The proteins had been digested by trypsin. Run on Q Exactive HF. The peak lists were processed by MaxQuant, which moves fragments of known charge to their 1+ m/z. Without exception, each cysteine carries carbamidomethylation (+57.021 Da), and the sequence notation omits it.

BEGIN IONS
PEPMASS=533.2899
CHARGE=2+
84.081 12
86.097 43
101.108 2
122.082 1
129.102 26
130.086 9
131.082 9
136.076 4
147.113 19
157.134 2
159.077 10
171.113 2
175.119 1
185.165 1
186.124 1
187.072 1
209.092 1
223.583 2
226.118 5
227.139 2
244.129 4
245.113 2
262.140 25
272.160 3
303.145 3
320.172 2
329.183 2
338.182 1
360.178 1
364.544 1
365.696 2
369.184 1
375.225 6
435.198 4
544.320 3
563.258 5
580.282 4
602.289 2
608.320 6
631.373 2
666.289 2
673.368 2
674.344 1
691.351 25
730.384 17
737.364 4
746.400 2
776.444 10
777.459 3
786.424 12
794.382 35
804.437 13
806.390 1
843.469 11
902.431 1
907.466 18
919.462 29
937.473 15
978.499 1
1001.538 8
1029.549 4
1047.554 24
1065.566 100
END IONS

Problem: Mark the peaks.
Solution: 147.11 -> y1 +K, 262.14 -> y2 +D, 375.23 -> y3 +I, 631.37 -> y6 +AGK, 746.40 -> y7 +D, 320.17 -> b2 +YR, 435.20 -> b3 +D, 563.26 -> b5 +AG, 691.35 -> b6 +K, 804.44 -> b7 +I, 919.46 -> b8 +D, 129.10 -> y1-H2O, 130.09 -> y1-NH3, 244.13 -> y2-H2O, 245.11 -> y2-NH3, 272.16 -> y5-NH3^2, 303.15 -> b2-NH3, 786.42 -> b7-H2O, 902.43 -> b8-NH3, 776.44 -> a7, 1065.57 -> precursor, 84.08 -> imm(K-NH3), 86.10 -> imm(L/I), 101.11 -> imm(K), 136.08 -> imm(Y)

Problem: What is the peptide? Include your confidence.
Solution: YRDAGKIDK - confident, 99%

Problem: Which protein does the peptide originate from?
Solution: Large ribosomal subunit protein eL19A (RPL19A, P0CX82, Saccharomyces cerevisiae), residues 109 to 117.

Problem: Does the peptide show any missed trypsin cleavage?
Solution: Missed sites: 2, after R2 and K6.

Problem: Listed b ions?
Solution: b2, b3, b5, b6, b7 and b8.